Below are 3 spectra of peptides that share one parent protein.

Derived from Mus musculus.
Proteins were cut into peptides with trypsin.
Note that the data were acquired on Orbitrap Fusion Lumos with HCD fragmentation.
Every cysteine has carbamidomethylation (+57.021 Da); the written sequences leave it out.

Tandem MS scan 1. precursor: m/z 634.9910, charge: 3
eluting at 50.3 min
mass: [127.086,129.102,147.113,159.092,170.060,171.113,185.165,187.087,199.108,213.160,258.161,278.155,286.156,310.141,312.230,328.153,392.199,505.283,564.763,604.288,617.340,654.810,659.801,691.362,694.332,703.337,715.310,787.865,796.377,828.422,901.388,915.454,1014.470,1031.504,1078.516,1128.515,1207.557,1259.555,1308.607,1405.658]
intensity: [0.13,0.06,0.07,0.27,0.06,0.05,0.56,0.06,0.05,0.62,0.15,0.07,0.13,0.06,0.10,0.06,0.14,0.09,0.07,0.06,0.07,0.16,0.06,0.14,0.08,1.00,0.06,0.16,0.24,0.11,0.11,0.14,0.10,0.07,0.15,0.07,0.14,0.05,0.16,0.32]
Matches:
#1 VLVWPTEYSHWINMK, high, 99%
Ion assignments: 129.10 (y1-H2O) | 147.11 (y1) | 159.09 (imm(W)) | 171.11 (int PT-CO) | 185.17 (a2) | 199.11 (int PT) | 213.16 (b2) | 258.16 (int VW-CO) | 278.16 (y2) | 286.16 (int VW) | 310.14 (int PTE-H2O) | 312.23 (b3) | 328.15 (int PTE) | 392.20 (y3) | 505.28 (y4) | 604.29 (y9++) | 654.81 (y10++) | 691.36 (y5) | 694.33 (y11-H2O++) | 703.34 (y11++) | 715.31 (int PTEYSH) | 787.87 (y12-NH3++) | 796.38 (y12++) | 828.42 (y6) | 915.45 (y7) | 1078.52 (y8) | 1207.56 (y9) | 1308.61 (y10) | 1405.66 (y11)

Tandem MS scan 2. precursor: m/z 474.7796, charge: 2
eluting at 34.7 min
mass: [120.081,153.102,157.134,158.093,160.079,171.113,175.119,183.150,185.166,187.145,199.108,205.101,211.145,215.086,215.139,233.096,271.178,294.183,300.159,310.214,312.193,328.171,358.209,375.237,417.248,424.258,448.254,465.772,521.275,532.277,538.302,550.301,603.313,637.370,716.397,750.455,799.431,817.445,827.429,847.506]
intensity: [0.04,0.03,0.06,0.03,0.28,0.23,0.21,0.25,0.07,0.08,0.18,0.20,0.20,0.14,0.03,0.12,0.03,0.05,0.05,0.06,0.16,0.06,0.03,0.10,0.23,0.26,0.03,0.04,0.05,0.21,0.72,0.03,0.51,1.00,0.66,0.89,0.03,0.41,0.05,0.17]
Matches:
#1 TPLVYSLR, high, 99%
Ion assignments: 158.09 (y1-NH3) | 171.11 (a2) | 175.12 (y1) | 183.15 (int PL-CO) | 199.11 (b2) | 211.15 (int PL) | 271.18 (y2-NH3) | 294.18 (b3-H2O) | 310.21 (int PLV) | 312.19 (b3) | 358.21 (y3-NH3) | 375.24 (y3) | 424.26 (y7++) | 465.77 (precursor-H2O++) | 521.28 (y4-NH3) | 538.30 (y4) | 637.37 (y5) | 750.46 (y6) | 847.51 (y7)
Probably co-isolated: MTLADIER, 2+, precursor 474.74. Ions: 233.10 (b2) | 417.25 (y3) | 532.28 (y4) | 603.31 (y5) | 716.40 (y6) | 817.45 (y7)

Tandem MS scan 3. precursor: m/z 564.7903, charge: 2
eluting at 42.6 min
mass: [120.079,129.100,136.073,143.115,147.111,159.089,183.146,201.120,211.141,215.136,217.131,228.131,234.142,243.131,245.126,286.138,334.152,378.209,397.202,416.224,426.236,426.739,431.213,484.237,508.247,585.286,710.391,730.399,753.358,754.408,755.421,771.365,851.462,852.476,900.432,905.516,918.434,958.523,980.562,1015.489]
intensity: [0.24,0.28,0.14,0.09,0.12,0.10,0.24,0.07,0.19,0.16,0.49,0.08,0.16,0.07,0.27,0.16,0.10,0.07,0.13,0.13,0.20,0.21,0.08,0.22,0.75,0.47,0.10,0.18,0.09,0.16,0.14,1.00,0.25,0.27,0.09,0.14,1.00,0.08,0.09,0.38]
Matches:
#1 LPFWTSYSK, high, 99%
Ion assignments: 120.08 (imm(F)) | 129.10 (y1-H2O) | 136.07 (imm(Y)) | 147.11 (y1) | 159.09 (imm(W)) | 183.15 (a2) | 211.14 (b2) | 217.13 (int PF-CO) | 234.14 (y2) | 245.13 (int PF) | 334.15 (int FW) | 397.20 (y3) | 484.24 (y4) | 508.25 (y8++) | 585.29 (y5) | 753.36 (y6-H2O) | 771.37 (y6) | 900.43 (y7-H2O) | 918.43 (y7) | 1015.49 (y8)

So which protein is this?
UDP-glucuronosyltransferase (Ugt2b1, Q8R084).

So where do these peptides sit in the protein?
VLVWPTEYSHWINMK (26-40), LPFWTSYSK (104-112), TPLVYSLR (167-174).

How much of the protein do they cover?
32 out of 529 residues (6%).